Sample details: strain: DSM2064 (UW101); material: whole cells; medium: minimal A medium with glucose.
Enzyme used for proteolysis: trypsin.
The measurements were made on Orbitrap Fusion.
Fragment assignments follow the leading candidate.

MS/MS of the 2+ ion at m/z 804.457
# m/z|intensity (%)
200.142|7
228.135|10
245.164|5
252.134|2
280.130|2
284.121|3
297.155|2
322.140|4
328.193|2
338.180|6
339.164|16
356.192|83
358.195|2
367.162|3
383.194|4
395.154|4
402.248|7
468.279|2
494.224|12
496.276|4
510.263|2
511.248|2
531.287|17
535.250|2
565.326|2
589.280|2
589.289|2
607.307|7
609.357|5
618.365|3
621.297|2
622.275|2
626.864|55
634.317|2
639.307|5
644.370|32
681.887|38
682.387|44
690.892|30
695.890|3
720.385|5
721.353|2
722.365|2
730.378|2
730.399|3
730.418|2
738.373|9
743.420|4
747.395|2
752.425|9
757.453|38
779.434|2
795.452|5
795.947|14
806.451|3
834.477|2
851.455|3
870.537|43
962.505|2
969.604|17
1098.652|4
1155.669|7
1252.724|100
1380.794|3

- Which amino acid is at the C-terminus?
  R (arginine).

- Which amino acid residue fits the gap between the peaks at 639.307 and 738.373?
  Gap 99.066: valine (V), residue mass 99.068.

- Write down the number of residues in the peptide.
  Residues: 14.

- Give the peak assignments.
  402.248  y3 +NLR
531.287  y4 +E
644.370  y5 +L
757.453  y6 +L
870.537  y7 +L
969.604  y8 +V
1098.652  y9 +E
1155.669  y10 +G
1252.724  y11 +P
626.864  y11²⁺
690.892  y12²⁺ +Q
228.135  b2 +NL
356.192  b3 +Q
510.263  b5 +PG
639.307  b6 +E
738.373  b7 +V
851.455  b8 +L
681.887  y12-H2O²⁺
338.180  b3-H2O
339.164  b3-NH3
621.297  b6-H2O
622.275  b6-NH3
721.353  b7-NH3
200.142  a2
328.193  a3
795.452  p-H2O²⁺
795.947  p-NH3²⁺
284.121  internal PGE
383.194  internal PGEV
496.276  internal PGEVL
609.357  internal PGEVLL
682.387  y12-H2O²⁺+i

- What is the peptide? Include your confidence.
  1. NLQPGEVLLLENLR, almost certain

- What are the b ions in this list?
  b2, b3, b5, b6, b7 and b8.

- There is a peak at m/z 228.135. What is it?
  The peak at m/z 228.135 is the ion b2, which here means the first 2 residues (NL), charge 1+.

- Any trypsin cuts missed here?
  Missed sites: 0.